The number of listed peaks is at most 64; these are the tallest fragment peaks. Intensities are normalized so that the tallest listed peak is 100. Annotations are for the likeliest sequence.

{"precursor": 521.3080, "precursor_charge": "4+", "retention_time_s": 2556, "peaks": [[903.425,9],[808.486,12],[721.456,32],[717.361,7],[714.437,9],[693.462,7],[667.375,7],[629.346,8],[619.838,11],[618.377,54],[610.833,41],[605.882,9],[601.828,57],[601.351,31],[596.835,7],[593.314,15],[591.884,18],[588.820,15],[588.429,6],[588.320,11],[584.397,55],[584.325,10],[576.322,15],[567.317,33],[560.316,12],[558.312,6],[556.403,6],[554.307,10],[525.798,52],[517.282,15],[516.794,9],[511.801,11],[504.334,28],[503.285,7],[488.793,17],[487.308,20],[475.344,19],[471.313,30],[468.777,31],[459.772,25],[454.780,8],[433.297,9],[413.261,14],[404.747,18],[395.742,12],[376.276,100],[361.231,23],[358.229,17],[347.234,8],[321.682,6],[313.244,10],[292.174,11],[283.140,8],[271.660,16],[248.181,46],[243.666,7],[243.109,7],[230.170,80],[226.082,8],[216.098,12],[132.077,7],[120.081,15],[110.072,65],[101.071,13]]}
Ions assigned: 376.276 is y1; 504.334 is y2; 618.377 is y3; 358.229 is b1; 471.313 is b2; 584.397 is b3; 721.456 is b4; 361.231 is b4(2+); 808.486 is b5; 404.747 is b5(2+); 468.777 is b6(2+); 525.798 is b7(2+); 576.322 is b8(2+); 619.838 is b9(2+); 487.308 is y2-NH3; 601.351 is y3-NH3; 714.437 is y4-NH3; 395.742 is b5-H2O(2+); 459.772 is b6-H2O(2+); 516.794 is b7-H2O(2+); 517.282 is b7-NH3(2+); 567.317 is b8-H2O(2+); 610.833 is b9-H2O(2+); 667.375 is b10-H2O(2+); 556.403 is a3; 693.462 is a4; 216.098 is int SQ; 243.109 is int QN; 101.071 is imm(Q); 110.072 is imm(H); 230.170 is whole tag
Putative IDs:
- (tmt)-QLLHSQNTSLINQK(tmt)	99%
Mods: a TMT 6/10/11-plex tag on the N-terminus and a TMT 6/10/11-plex tag on K14; Theoretical neutral mass: 2081.1999 Da; Precursor error: +1.4 ppm; Share of listed intensity explained: 67%; Backbone bonds with an ion: 12 of 13; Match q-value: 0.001

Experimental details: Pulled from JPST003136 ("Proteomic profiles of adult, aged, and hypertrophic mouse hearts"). Sample: Mus musculus. Conditions of this sample: strain: C57BL/6J; material: heart left ventricle. The protease used was trypsin. Measured on Q Exactive (HCD).